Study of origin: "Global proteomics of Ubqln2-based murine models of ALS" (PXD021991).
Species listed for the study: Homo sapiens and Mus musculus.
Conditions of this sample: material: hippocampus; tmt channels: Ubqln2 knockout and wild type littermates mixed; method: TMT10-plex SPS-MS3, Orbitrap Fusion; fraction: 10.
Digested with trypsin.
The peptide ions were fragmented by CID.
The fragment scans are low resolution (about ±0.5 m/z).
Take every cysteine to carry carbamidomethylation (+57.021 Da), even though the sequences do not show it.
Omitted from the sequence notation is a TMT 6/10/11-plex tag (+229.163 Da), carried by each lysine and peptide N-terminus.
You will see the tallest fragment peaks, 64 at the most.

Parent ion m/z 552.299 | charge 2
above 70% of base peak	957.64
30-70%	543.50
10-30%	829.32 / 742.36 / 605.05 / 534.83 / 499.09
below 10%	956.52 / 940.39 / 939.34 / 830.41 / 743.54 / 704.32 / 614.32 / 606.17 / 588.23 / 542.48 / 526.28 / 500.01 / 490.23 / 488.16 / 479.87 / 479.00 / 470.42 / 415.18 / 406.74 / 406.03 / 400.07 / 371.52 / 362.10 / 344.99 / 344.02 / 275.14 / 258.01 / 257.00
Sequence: GIVDQSQQ
Certainty: 99%
Alternatives: nothing close
Elemental formula: C43[13C]4H79N12[15N]O17 | Share of listed intensity explained: 84% | Cleavages seen: 6 of 7 | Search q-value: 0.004 | Peptide ends: one end was not made by the enzyme | Order not fixed by the main ion series: G1-I2
Peak labels:
  257.00 y2-H2O
  258.01 y2-NH3
  275.14 y2
  344.99 y3-NH3
  362.10 y3
  400.07 b2
  490.23 y4
  499.09 b3
  500.01 b3 isotope
  543.50 p-H2O 2+
  605.05 y5
  606.17 y5 isotope
  614.32 b4
  704.32 y6
  742.36 b5
  743.54 b5 isotope
  829.32 b6
  830.41 b6 isotope
  939.34 b7-H2O
  957.64 b7